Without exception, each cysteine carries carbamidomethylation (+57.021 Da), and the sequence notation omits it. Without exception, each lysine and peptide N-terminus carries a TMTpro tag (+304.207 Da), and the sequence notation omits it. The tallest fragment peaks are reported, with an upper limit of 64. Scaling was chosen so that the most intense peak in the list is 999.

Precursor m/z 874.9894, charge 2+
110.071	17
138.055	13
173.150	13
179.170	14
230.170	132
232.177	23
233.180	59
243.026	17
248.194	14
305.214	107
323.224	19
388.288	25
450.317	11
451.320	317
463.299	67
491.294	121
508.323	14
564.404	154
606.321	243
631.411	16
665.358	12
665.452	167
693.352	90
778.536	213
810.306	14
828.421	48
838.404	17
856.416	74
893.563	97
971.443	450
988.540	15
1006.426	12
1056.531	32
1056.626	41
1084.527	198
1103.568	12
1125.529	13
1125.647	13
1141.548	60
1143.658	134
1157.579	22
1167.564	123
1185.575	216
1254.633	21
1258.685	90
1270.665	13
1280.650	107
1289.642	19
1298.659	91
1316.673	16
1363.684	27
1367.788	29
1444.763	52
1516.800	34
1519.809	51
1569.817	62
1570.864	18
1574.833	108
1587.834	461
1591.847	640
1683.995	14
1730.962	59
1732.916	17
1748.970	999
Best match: WDSYDLTIK
Estimated confidence: 99%
Modifications: only the fixed ones
Chemical formula: C69[13C]14H127N13[15N]4O23
Theoretical neutral mass: 1747.9642 Da
Mass error: +0.0 ppm
Matched intensity: 67%
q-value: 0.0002
Peaks accounted for: intact tag (305.214), y1 (451.320), a1 (463.299), b1 (491.294), y2 (564.404), b2 (606.321), a3 (665.358), y3 (665.452), b3 (693.352), y4 (778.536), a4 (828.421), b4-H2O (838.404), b4 (856.416), y5 (893.563), b5 (971.443), a6 (1056.531), y6 (1056.626), b6 (1084.527), y7-H2O (1125.647), y7 (1143.658), a7 (1157.579), b7-H2O (1167.564), b7 (1185.575), y8 (1258.685), a8 (1270.665), b8-H2O (1280.650), b8 (1298.659), precursor (1748.970)

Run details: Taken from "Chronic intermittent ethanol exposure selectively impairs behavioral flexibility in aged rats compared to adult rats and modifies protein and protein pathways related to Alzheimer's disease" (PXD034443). In terms of species, the sample is from Rattus norvegicus. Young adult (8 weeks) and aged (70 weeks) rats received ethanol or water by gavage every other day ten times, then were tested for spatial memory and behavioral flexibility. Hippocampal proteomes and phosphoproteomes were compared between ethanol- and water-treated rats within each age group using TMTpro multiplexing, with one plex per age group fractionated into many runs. Sample conditions: material: hippocampus; time: young adult (8 weeks old at start); tmt mix: ethanol gavage and water gavage rats; fraction: 6. Protein cleavage by trypsin. The mass spectrometer used for acquisition was Q Exactive HF.